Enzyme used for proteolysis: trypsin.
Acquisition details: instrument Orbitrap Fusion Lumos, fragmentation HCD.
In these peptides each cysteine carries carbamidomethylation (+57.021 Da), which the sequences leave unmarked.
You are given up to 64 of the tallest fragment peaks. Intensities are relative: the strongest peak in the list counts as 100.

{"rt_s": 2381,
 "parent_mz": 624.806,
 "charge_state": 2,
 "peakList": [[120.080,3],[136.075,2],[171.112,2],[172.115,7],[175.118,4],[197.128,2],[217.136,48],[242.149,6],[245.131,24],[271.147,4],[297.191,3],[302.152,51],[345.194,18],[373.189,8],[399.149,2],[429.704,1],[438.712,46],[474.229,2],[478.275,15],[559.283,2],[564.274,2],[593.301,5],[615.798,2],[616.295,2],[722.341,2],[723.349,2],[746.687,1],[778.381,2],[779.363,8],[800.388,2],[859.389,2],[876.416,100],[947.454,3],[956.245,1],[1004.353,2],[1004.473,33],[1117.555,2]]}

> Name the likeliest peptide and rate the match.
{"MLGAPGEDGVFR": 0.99}

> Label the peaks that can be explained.
120.08: Imm-F; 171.11: int. LG; 175.12: y1; 217.14: a2; 242.15: int. LGA; 245.13: b2; 302.15: b3; 345.19: a4; 373.19: b4; 399.15: int. PGED; 429.70: y8-18^2; 438.71: y8^2; 474.23: y9^2; 478.28: y4; 559.28: y11^2; 593.30: y5; 615.80: parent-18^2; 616.30: parent-17^2; 722.34: y6; 779.36: y7; 859.39: y8-17; 876.42: y8; 947.45: y9; 1004.47: y10; 1117.56: y11